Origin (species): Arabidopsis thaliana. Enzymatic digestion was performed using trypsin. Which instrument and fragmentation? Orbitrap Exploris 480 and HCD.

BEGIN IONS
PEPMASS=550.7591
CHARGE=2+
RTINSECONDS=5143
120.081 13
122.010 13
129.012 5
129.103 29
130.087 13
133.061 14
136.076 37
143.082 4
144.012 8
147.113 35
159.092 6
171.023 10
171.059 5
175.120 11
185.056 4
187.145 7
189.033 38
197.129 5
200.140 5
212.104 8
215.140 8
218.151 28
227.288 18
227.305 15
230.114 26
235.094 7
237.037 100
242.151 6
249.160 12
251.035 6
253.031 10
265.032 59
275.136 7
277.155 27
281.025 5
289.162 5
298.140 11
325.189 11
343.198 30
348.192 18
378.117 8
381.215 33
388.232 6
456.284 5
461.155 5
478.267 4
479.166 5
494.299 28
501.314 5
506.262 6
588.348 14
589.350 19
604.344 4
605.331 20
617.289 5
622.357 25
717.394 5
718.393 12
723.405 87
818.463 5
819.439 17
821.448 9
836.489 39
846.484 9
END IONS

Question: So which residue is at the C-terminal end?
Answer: Lysine, K.

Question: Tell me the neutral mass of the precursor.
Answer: Take the m/z, subtract 1.00728, multiply what remains by 2, and you get 1099.504 Da.

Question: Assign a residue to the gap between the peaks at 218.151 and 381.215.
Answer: A gap of 163.064 fits tyrosine (Y), residue mass 163.063.

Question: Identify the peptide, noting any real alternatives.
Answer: DC[+45.9877]LTQLYAK 99%

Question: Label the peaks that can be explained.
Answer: 147.113 is y1 | 218.151 is y2 | 381.215 is y3 | 494.299 is y4 | 622.357 is y5 | 723.405 is y6 | 836.489 is y7 | 265.032 is b2 | 378.117 is b3 | 479.166 is b4 | 129.103 is y1-H2O | 130.087 is y1-NH3 | 200.140 is y2-H2O | 605.331 is y5-NH3 | 461.155 is b4-H2O | 237.037 is a2 | 187.145 is int(LT-CO) | 197.129 is int(LT-H2O) | 212.104 is int(TQ-H2O) | 215.140 is int(LT) | 230.114 is int(TQ) | 242.151 is int(QL) | 249.160 is int(LY-CO) | 277.155 is int(LY) | 325.189 is int(LTQ-H2O) | 343.198 is int(LTQ) | 348.192 is int(LYA) | 456.284 is int(LTQL) | 506.262 is int(TQLY) | 136.076 is Y immonium

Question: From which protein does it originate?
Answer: Phosphoenolpyruvate carboxylase 2 (PPC2, Q5GM68), residues 190 to 198; the same sequence is also encoded elsewhere (other genes: 2).

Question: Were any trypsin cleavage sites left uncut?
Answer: It has none.

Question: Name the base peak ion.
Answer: m/z 237.037 is assigned as a2, that is, the first 2 residues (DC), charge 1+, minus CO.

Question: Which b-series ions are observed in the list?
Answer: b2, b3 and b4.